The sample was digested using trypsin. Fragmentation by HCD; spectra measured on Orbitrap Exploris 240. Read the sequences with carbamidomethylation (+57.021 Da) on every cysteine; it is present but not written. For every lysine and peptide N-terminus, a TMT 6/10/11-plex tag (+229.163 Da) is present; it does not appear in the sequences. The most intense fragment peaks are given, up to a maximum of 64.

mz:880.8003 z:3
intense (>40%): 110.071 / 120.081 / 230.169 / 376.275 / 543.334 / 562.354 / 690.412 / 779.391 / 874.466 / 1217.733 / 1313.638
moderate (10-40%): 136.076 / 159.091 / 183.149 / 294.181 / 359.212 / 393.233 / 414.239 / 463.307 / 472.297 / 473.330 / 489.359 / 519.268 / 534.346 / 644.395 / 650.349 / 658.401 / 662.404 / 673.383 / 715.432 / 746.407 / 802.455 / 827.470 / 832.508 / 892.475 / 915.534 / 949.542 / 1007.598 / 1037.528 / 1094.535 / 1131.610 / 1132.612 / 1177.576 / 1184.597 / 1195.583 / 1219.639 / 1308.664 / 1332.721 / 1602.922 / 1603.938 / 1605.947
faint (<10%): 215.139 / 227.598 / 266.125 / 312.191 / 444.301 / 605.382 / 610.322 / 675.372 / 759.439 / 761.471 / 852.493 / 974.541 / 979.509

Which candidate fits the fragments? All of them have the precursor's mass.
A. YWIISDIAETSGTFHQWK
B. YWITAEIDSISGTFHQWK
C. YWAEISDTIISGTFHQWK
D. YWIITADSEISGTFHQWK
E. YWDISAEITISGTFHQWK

Candidate C.

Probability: 0.99
Annotation: 110.07: imm. H, 376.28: y1, 230.17: intact tag, 779.39: b4, 562.35: y2, 690.41: y3, 120.08: imm. F, 874.47: b5-H2O, 892.48: b5, 1195.58: b8, 1094.54: b7, 136.08: imm. Y, 827.47: y4, 1219.64: y8, 1177.58: b8-H2O, 159.09: imm. W, 673.38: y3-NH3, 393.23: b1, 1132.61: y7, 414.24: y4²⁺, 650.35: b3, 1332.72: y9, 1308.66: b9, 215.14: int TI, 979.51: b6, 610.32: y8²⁺, 266.13: int HQ, 974.54: y5